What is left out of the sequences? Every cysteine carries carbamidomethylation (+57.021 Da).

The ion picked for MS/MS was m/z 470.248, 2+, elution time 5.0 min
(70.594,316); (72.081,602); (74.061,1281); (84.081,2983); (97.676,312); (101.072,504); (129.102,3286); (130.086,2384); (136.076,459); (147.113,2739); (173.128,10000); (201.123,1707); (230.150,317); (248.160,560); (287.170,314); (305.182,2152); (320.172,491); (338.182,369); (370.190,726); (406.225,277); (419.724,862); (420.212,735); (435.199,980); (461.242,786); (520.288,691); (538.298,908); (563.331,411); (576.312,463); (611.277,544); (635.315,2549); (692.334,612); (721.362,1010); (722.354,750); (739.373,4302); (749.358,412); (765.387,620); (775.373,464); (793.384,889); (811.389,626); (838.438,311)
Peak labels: Imm-V (72.081); a1 (74.061); Imm-K-NH3 (84.081); y1-H2O (129.102); y1-NH3 (130.086); Imm-Y (136.076); y1 (147.113); a2 (173.128); b2 (201.123); y2-H2O (230.150); y2 (248.160); y3-H2O (287.170); y3 (305.182); internal-YR (320.172); y6(2+) (370.190); y7(2+) (419.724); y4 (420.212); internal-YRD (435.199); precursor-H2O(2+) (461.242); b4 (520.288); y5 (576.312); b5 (635.315); b6 (692.334); y6-H2O (721.362); y6-NH3 (722.354); y6 (739.373); a7 (765.387); b7-H2O (775.373); b7 (793.384); y7 (838.438)
Sequences that fit: {"TVYRDGTK": "99%"}
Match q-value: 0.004
Observed mass: 938.481 Da
Residues the ladder does not order: none

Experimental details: Peptides were produced with trypsin as the protease. Data were collected with HCD fragmentation on Q Exactive Plus.